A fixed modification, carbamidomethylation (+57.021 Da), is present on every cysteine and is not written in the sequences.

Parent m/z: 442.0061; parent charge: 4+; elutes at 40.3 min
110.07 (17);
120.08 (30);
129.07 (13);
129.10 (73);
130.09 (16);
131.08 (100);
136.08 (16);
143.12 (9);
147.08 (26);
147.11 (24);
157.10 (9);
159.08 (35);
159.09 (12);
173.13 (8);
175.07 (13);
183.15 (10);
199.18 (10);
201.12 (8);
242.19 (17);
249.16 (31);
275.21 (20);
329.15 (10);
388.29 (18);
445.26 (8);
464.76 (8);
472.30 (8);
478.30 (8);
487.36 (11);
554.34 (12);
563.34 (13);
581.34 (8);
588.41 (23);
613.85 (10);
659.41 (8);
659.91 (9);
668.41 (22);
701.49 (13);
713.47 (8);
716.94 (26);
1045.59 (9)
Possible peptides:
- SASSPPLHTWLTVLKK (prob. 99%)
Modified residues: none
Ion assignments: 110.07 is imm. H, 129.10 is y1-H2O, 130.09 is y1-NH3, 131.08 is a2, 147.08 is internal SS-CO, 147.11 is y1, 159.08 is b2, 159.09 is imm. W, 173.13 is internal TV-CO, 175.07 is internal SS, 201.12 is internal TV, 242.19 is internal LK, 275.21 is y2, 388.29 is y3, 445.26 is internal PPLH, 478.30 is y12³⁺, 487.36 is y4, 554.34 is y9-H2O²⁺, 563.34 is y9²⁺, 588.41 is y5, 659.41 is y11-H2O²⁺, 659.91 is y11-H2O²⁺ M+1, 668.41 is y11²⁺, 701.49 is y6, 716.94 is y12²⁺

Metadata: Fragment ions were generated by HCD. Source: synthetic peptides.